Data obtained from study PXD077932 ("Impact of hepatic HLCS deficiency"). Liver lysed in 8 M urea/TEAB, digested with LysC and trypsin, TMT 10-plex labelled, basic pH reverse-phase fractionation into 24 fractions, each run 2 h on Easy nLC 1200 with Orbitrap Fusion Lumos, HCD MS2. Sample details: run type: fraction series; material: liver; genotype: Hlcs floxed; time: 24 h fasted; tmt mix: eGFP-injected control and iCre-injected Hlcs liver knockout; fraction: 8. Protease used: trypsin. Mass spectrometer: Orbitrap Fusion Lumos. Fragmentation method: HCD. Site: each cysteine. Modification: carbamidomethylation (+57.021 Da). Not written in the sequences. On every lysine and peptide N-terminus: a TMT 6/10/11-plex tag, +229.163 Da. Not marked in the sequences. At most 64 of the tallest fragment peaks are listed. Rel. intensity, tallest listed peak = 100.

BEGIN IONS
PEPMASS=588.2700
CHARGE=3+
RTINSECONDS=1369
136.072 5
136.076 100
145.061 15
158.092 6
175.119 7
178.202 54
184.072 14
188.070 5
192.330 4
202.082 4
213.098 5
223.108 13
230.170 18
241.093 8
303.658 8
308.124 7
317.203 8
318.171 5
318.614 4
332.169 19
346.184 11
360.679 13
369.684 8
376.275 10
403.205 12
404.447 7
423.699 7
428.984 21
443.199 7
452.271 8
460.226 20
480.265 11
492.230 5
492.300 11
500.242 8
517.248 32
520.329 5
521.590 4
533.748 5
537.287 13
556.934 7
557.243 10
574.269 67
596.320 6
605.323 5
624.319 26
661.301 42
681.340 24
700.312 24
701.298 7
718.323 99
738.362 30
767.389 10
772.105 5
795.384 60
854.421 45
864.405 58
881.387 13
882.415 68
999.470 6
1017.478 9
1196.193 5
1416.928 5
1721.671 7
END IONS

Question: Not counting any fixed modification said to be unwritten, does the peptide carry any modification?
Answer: Modifications to report: none.

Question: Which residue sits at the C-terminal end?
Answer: R = arginine.

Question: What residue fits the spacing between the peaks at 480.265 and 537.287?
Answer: The gap equals 57.022 and corresponds to glycine (G), which has a residue mass of 57.021.

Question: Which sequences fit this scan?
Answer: SYGSGGGSYGSGGGGGGGR
How sure: 0.99

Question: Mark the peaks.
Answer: Y immonium = 136.076 | int GS = 145.061 | y1-NH3 = 158.092 | y1 = 175.119 | int GSG-H2O = 184.072 | int GSG = 202.082 | intact tag = 230.170 | int YGS = 308.124 | b1 = 317.203 | y4 = 346.184 | y5 = 403.205 | y6-NH3 = 443.199 | a2 = 452.271 | y6 = 460.226 | b2 = 480.265 | y7 = 517.248 | b3 = 537.287 | y8-NH3 = 557.243 | y8 = 574.269 | a4 = 596.320 | b4 = 624.319 | y9 = 661.301 | b5 = 681.340 | y10-H2O = 700.312 | y10-NH3 = 701.298 | y10 = 718.323 | b6 = 738.362 | a7 = 767.389 | b7 = 795.384 | a8 = 854.421 | b8-H2O = 864.405 | y11 = 881.387 | b8 = 882.415